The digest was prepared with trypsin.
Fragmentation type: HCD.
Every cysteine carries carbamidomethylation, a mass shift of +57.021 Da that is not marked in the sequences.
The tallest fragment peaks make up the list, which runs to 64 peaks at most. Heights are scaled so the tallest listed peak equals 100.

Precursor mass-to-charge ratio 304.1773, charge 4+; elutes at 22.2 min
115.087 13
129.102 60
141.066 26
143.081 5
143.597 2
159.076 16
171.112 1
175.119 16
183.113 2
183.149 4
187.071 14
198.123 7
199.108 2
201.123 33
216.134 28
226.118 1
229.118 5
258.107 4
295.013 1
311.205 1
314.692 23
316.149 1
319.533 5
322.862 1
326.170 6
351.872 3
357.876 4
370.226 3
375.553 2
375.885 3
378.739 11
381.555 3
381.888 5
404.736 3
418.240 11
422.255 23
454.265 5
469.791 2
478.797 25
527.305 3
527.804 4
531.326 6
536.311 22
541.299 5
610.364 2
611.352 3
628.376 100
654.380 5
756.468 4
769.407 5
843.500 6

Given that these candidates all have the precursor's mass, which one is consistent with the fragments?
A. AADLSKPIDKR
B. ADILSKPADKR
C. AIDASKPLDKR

A, i.e. AADLSKPIDKR.

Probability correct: 99%
Labelled peaks: a2 (115.087), b2 (143.081), y2-NH3²⁺ (143.597), internal-AD-CO (159.076), y1 (175.119), internal-LS-H2O (183.113), internal-AD (187.071), internal-SK-H2O (198.123), internal-LS (201.123), internal-SK (216.134), internal-DL (229.118), b3 (258.107), y5²⁺ (314.692), internal-DLS (316.149), y8³⁺ (319.533), internal-PID (326.170), y9³⁺ (357.876), y6-NH3²⁺ (370.226), y6²⁺ (378.739), y10³⁺ (381.555), y3 (418.240), y7²⁺ (422.255), internal-KPID (454.265), y8-H2O²⁺ (469.791), y8²⁺ (478.797), y9-H2O²⁺ (527.305), y4 (531.326), y9²⁺ (536.311), y5-H2O (610.364), y5-NH3 (611.352), y5 (628.376), y6 (756.468), y7 (843.500)